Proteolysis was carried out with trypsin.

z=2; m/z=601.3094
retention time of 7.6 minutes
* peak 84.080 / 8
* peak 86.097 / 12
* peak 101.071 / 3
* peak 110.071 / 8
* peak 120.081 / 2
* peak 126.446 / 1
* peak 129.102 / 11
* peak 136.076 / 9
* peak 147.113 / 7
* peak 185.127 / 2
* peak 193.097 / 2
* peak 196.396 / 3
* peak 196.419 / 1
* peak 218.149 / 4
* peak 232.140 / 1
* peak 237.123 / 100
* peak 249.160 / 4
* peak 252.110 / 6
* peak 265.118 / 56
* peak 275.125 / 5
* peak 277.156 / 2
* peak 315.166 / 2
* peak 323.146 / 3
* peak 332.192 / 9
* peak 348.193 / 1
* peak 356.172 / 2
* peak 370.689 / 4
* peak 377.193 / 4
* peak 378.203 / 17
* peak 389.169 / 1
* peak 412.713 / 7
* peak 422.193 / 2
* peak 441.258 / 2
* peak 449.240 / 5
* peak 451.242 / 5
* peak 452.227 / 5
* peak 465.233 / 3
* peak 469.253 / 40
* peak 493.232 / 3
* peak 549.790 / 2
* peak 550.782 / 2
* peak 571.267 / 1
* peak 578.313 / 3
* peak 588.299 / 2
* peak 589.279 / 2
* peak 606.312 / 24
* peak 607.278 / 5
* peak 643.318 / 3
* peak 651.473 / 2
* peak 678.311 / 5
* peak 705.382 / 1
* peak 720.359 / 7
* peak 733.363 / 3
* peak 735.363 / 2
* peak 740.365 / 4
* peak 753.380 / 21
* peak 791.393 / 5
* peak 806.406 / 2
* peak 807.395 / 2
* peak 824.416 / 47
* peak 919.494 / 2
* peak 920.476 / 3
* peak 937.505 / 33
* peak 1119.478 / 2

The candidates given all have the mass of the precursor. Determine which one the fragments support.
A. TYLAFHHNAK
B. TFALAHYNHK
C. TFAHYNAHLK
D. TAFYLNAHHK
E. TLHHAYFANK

A, namely TYLAFHHNAK.

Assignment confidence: firm, 99%
Peak labels:
| m/z | ion |
|---|---|
| 84.08 | K-NH3 immonium |
| 86.10 | L/I immonium |
| 110.07 | H immonium |
| 120.08 | F immonium |
| 129.10 | y1-H2O |
| 136.08 | Y immonium |
| 147.11 | y1 |
| 185.13 | int LA |
| 218.15 | y2 |
| 237.12 | a2 |
| 249.16 | int YL-CO |
| 252.11 | int HN |
| 265.12 | b2 |
| 275.13 | int HH |
| 277.16 | int YL |
| 315.17 | y3-NH3 |
| 323.15 | int HNA |
| 332.19 | y3 |
| 348.19 | int YLA |
| 356.17 | int AFH |
| 377.19 | y6 2+ |
| 378.20 | b3 |
| 389.17 | int HHN |
| 412.71 | y7 2+ |
| 422.19 | int FHH |
| 449.24 | b4 |
| 451.24 | y4-H2O |
| 452.23 | y4-NH3 |
| 469.25 | y4 |
| 493.23 | int AFHH |
| 550.78 | y9 2+ |
| 589.28 | y5-NH3 |
| 606.31 | y5 |
| 733.36 | b6 |
| 753.38 | y6 |
| 807.40 | y7-NH3 |
| 824.42 | y7 |
| 920.48 | y8-NH3 |
| 937.51 | y8 |